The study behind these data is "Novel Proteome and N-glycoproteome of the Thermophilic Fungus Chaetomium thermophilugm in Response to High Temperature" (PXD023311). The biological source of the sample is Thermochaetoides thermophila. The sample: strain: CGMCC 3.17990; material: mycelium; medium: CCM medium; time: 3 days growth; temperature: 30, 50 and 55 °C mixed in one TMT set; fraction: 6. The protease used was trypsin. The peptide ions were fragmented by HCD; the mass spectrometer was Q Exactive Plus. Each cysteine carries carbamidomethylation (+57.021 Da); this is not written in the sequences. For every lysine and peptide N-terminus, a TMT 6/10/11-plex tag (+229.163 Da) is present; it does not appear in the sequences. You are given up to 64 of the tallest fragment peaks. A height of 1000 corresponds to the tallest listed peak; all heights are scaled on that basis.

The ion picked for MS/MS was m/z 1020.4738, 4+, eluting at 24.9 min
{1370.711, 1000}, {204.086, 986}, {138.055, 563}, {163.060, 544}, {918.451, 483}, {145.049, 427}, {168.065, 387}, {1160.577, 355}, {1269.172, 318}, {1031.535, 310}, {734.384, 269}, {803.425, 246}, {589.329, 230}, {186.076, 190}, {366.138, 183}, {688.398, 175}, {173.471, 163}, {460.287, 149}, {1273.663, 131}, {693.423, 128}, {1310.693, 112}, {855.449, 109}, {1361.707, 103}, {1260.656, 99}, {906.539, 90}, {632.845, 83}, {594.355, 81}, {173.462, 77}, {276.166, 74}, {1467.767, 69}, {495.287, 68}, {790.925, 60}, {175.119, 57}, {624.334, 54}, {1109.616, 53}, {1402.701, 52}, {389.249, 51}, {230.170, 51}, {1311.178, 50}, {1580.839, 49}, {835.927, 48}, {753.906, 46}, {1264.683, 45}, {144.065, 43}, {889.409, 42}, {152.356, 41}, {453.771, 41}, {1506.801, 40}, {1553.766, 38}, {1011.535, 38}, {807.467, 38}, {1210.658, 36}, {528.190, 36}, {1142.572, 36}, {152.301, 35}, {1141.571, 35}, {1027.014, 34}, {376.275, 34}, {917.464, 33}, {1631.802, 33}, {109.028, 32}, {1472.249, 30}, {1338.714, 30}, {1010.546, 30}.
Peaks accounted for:
m/z 138.055: HexNAc fragment oxonium
m/z 144.065: HexNAc fragment oxonium
m/z 168.065: HexNAc-2H2O oxonium
m/z 175.119: y1
m/z 186.076: HexNAc-H2O oxonium
m/z 204.086: HexNAc oxonium
m/z 230.170: intact tag
m/z 276.166: y2
m/z 366.138: HexHexNAc oxonium
m/z 389.249: y3
m/z 453.771: b6^2
m/z 460.287: y4
m/z 495.287: b2
m/z 528.190: Hex2HexNAc oxonium
m/z 589.329: y5
m/z 594.355: b3
m/z 624.334: b9-NH3^2
m/z 632.845: b9^2
m/z 688.398: y6
m/z 693.423: b4
m/z 753.906: b11^2
m/z 803.425: y7
m/z 807.467: b5
m/z 906.539: b6
m/z 918.451: y8
m/z 1031.535: y9
m/z 1142.572: y10-H2O
m/z 1160.577: y10
m/z 1264.683: b9
m/z 1269.172: Y0^2
m/z 1273.663: y11
m/z 1370.711: Y1^2
m/z 1402.701: y12
m/z 1472.249: Y2^2
m/z 1506.801: b11
m/z 1631.802: y14
Top hit: HQVVN[Glycan:HexNAc2Hex7]VTQEIEIDDVEALTR via the M+1 peak (prob. 0.90)
Modifications: an N-glycan of composition HexNAc2Hex7 on N5
Elemental formula: C164[13C]4H278N31[15N]O83
Calculated monoisotopic mass: 4076.8621 Da
Share of listed intensity explained: 72%
Backbone bonds with an ion: 17 of 19
Source protein: Uncharacterized protein (CTHT_0003710, G0RZP6)
Position in protein: 133-152